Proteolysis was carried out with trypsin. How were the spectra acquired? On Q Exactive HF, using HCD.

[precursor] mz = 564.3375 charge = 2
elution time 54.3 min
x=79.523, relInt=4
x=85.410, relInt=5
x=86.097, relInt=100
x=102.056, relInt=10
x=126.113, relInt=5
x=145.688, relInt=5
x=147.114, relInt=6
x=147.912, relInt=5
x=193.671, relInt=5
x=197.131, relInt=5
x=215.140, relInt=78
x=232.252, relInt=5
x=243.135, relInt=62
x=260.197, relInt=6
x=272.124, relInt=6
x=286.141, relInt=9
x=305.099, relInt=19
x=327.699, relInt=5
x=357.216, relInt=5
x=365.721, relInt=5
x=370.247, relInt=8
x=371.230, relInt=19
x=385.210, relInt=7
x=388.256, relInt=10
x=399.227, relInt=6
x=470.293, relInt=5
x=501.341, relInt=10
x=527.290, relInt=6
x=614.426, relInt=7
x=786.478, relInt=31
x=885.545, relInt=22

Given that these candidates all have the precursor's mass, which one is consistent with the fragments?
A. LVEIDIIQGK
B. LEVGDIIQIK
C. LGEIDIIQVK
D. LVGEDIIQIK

The answer is B, LEVGDIIQIK. How many b and y ions match? 2 for A, 9 for B, 1 for C and 6 for D.

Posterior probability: 0.99
Peaks accounted for: y1 (147.114); y2 (260.197); y3 (388.256); y4 (501.341); y5 (614.426); y7 (786.478); y8 (885.545); b2 (243.135); b4 (399.227); y3-H2O (370.247); y3-NH3 (371.230); a2 (215.140); VGD internal (272.124); EVG internal (286.141); VGDI internal (385.210); immonium L/I (86.097); immonium E (102.056)